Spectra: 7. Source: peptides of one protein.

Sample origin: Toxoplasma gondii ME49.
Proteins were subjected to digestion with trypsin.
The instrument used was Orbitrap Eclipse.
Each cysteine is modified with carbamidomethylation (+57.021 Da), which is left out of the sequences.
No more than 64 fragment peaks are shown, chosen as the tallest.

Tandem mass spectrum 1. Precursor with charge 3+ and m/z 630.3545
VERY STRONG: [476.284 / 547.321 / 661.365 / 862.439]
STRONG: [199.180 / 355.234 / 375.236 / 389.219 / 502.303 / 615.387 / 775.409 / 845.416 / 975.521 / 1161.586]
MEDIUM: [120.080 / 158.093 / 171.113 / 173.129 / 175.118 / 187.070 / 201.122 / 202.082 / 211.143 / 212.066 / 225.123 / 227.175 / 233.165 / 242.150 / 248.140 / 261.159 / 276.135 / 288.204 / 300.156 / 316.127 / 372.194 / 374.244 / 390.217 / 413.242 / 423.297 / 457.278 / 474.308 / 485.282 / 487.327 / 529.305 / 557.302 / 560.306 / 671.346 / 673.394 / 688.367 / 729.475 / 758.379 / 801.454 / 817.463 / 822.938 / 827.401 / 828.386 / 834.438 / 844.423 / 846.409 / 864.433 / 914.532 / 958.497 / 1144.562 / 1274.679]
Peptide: ILQFLLGELSNNATSLR (almost certain, 99%)
Peaks accounted for: 175.12 (y1); 288.20 (y2); 375.24 (y3); 476.28 (y4); 547.32 (y5); 661.37 (y6); 775.41 (y7); 862.44 (y8); 975.52 (y9); 1161.59 (y11); 1274.68 (y12); 227.18 (b2); 355.23 (b3); 502.30 (b4); 615.39 (b5); 914.53 (b8); 158.09 (y1-NH3); 529.31 (y5-H2O); 758.38 (y7-NH3); 844.42 (y8-H2O); 845.42 (y8-NH3); 958.50 (y9-NH3); 1144.56 (y11-NH3); 822.94 (y15-H2O++); 199.18 (a2); 474.31 (a4); 171.11 (int LG); 173.13 (int LS-CO); 187.07 (int GE); 201.12 (int LS); 202.08 (int SN); 233.17 (int FL-CO); 242.15 (int LQ); 248.14 (int QF-CO); 261.16 (int FL); 276.14 (int QF); 300.16 (int LGE); 316.13 (int SNN); 374.24 (int FLL); 389.22 (int LQF); 413.24 (int LLGE); 120.08 (Imm-F)

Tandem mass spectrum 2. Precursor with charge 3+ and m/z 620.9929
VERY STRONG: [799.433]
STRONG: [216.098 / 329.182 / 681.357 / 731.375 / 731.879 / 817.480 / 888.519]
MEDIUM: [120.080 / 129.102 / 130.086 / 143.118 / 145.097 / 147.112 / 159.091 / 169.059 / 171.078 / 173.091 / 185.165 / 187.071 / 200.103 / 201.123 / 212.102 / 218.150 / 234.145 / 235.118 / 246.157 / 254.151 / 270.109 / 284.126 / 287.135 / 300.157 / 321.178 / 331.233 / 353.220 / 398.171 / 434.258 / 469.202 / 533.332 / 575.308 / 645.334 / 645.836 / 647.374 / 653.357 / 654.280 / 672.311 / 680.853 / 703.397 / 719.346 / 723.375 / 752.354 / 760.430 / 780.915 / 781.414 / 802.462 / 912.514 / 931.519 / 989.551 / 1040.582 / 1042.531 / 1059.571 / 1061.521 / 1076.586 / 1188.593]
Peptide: ESAQAQGLSTAGLNVLSSK (almost certain, 99%)
Peaks accounted for: 147.11 (y1); 234.15 (y2); 321.18 (y3); 434.26 (y4); 533.33 (y5); 647.37 (y6); 817.48 (y8); 888.52 (y9); 989.55 (y10); 1076.59 (y11); 129.10 (y1-H2O); 130.09 (y1-NH3); 1059.57 (y11-NH3); 270.11 (b3-H2O); 398.17 (b4-H2O); 469.20 (b5-H2O); 654.28 (b7-H2O); 287.14 (int SAQ)

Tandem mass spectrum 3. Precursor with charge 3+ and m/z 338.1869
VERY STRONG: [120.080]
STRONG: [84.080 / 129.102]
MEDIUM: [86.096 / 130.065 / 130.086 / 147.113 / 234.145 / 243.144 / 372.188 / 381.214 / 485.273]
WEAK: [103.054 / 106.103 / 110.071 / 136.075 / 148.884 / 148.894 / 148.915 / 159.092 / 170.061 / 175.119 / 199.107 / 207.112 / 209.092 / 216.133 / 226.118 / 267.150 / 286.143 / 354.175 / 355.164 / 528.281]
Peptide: NKEIFFSK (almost certain, 99%)
Peaks accounted for: 147.11 (y1); 234.15 (y2); 381.21 (y3); 528.28 (y4); 243.14 (b2); 372.19 (b3); 485.27 (b4); 129.10 (y1-H2O); 130.09 (y1-NH3); 216.13 (y2-H2O); 226.12 (b2-NH3); 354.18 (b3-H2O); 355.16 (b3-NH3); 84.08 (Imm-K-NH3); 86.10 (Imm-L/I); 120.08 (Imm-F)

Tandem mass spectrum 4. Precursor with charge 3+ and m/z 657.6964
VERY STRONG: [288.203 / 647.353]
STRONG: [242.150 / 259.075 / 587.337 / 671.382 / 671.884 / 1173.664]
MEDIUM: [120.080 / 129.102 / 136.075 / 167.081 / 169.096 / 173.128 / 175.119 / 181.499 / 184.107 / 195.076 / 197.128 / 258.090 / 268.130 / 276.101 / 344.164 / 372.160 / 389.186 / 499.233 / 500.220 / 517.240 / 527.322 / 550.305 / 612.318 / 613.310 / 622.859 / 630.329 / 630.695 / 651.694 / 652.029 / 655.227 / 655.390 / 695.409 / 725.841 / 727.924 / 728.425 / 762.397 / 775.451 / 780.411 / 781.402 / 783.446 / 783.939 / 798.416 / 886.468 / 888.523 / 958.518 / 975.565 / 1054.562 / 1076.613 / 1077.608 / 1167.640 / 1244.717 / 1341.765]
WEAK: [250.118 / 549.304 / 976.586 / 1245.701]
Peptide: QM[Oxidation]LQLPAPTSLKPFDLR (almost certain, 99%)
Peaks accounted for: 175.12 (y1); 288.20 (y2); 550.31 (y4); 647.35 (y5); 775.45 (y6); 888.52 (y7); 975.57 (y8); 1076.61 (y9); 1173.66 (y10); 587.34 (y10++); 1244.72 (y11); 622.86 (y11++); 1341.77 (y12); 671.38 (y12++); 727.92 (y13++); 276.10 (b2); 389.19 (b3); 517.24 (b4); 630.33 (b5); 798.42 (b7); 783.45 (y14-NH3++); 258.09 (b2-H2O); 259.08 (b2-NH3); 372.16 (b3-NH3); 499.23 (b4-H2O); 500.22 (b4-NH3); 612.32 (b5-H2O); 613.31 (b5-NH3); 780.41 (b7-H2O); 781.40 (b7-NH3); 651.69 (precursor-H2O+++); 652.03 (precursor-NH3+++); 169.10 (int PA); 242.15 (int LQ); 527.32 (int PTSLK); 120.08 (Imm-F); 671.88 (y12++ isotope); 728.43 (y13++ isotope); 1077.61 (y9 isotope)

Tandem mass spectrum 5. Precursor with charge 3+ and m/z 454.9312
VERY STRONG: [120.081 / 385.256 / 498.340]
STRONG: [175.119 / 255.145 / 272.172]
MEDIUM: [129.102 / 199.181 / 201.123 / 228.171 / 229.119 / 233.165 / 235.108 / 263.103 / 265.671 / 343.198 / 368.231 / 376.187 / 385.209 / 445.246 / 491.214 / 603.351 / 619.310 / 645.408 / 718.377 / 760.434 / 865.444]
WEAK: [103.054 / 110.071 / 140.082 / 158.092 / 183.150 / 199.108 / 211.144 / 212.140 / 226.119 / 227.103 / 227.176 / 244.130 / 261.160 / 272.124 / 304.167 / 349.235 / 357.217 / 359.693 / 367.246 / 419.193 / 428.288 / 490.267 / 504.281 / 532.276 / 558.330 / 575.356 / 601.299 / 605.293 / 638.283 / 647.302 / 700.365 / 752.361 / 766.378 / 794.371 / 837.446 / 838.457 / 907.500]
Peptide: VKDLFDFILPR (almost certain, 98%)
Peaks accounted for: 175.12 (y1); 272.17 (y2); 385.26 (y3); 498.34 (y4); 645.41 (y5); 760.43 (y6); 907.50 (y7); 228.17 (b2); 343.20 (b3); 603.35 (b5); 718.38 (b6); 359.69 (b6++); 865.44 (b7); 158.09 (y1-NH3); 255.15 (y2-NH3); 367.25 (y3-H2O); 368.23 (y3-NH3); 445.25 (y7-H2O++); 211.14 (b2-NH3); 700.37 (b6-H2O); 575.36 (a5); 837.45 (a7); 199.18 (int IL-CO); 201.12 (int DL-CO); 227.18 (int IL); 229.12 (int DL); 233.17 (int LF-CO); 235.11 (int FD-CO); 244.13 (int KD); 261.16 (int LF); 263.10 (int FD); 357.22 (int KDL); 376.19 (int DLF); 491.21 (int DLFD); 504.28 (int KDLF); 120.08 (Imm-F); 838.46 (a7 isotope)

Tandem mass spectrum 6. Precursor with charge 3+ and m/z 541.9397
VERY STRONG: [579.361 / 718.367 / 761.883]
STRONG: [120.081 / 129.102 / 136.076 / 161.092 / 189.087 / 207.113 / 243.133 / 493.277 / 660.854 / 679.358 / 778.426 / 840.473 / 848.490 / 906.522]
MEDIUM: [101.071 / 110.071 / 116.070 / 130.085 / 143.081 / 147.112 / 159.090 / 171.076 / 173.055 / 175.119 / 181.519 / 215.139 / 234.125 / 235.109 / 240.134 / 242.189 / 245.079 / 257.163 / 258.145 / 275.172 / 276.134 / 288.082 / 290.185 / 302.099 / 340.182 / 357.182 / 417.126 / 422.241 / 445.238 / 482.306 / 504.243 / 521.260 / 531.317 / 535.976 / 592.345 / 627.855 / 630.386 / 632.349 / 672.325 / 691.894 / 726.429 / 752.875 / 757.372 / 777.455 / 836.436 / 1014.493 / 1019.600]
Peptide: TSDGDELKVWAFQK (almost certain, 99%)
Peaks accounted for: 147.11 (y1); 275.17 (y2); 422.24 (y3); 493.28 (y4); 679.36 (y5); 340.18 (y5++); 778.43 (y6); 906.52 (y7); 1019.60 (y8); 660.85 (y11++); 718.37 (y12++); 761.88 (y13++); 189.09 (b2); 129.10 (y1-H2O); 130.09 (y1-NH3); 257.16 (y2-H2O); 258.15 (y2-NH3); 752.88 (y13-H2O++); 171.08 (b2-H2O); 161.09 (a2); 173.06 (int DG); 215.14 (int EL-CO); 242.19 (int LK); 243.13 (int EL); 245.08 (int DE); 276.13 (int FQ); 288.08 (int DGD); 302.10 (int GDE); 417.13 (int DGDE); 101.07 (Imm-Q); 120.08 (Imm-F); 159.09 (Imm-W)
Probably mixed in: AYAFVGIVDK/2 at m/z 541.80, with 235.11 (b2); 531.32 (y5); 630.39 (y6); 777.46 (y7); 848.49 (y8)

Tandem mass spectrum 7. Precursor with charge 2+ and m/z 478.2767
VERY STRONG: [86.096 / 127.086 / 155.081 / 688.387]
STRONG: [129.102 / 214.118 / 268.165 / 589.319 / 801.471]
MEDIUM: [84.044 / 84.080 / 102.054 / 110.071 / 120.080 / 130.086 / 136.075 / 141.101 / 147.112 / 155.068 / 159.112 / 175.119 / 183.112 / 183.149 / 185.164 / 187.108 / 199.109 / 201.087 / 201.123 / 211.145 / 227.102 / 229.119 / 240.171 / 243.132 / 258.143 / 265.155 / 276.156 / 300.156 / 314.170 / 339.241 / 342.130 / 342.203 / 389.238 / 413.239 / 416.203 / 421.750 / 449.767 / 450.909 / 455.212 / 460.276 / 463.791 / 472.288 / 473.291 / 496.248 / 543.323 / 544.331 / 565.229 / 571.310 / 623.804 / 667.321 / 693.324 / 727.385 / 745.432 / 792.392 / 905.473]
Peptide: GPIVEALEK (almost certain, 99%)
Peaks accounted for: 147.11 (y1); 276.16 (y2); 389.24 (y3); 460.28 (y4); 589.32 (y5); 688.39 (y6); 801.47 (y7); 449.77 (y8++); 155.08 (b2); 268.17 (b3); 129.10 (y1-H2O); 130.09 (y1-NH3); 258.14 (y2-H2O); 571.31 (y5-H2O); 127.09 (a2); 240.17 (a3); 183.15 (int PI-CO); 201.09 (int EA); 201.12 (int VE-CO); 211.15 (int PI); 229.12 (int VE); 243.13 (int LE); 300.16 (int VEA); 314.17 (int EAL); 342.20 (int IVE); 413.24 (int IVEA); 84.04 (Imm-E-H2O); 84.08 (Imm-K-NH3); 86.10 (Imm-L/I); 102.05 (Imm-E)
Probably mixed in: VSPEDIVKCEEK/3 at m/z 478.24, with 187.11 (b2); 565.23 (y4); 693.32 (y5); 792.39 (y6); 905.47 (y7)

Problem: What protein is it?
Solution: Uncharacterized protein (TGME49_314480, S8ER74).

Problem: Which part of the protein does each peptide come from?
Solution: TSDGDELKVWAFQK (95-108), VKDLFDFILPR (271-281), NKEIFFSK (353-360), QMLQLPAPTSLKPFDLR (576-592), GPIVEALEK (598-606), ILQFLLGELSNNATSLR (691-707), ESAQAQGLSTAGLNVLSSK (808-826).

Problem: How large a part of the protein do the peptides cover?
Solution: Covered: 95 of 830 residues = 11%.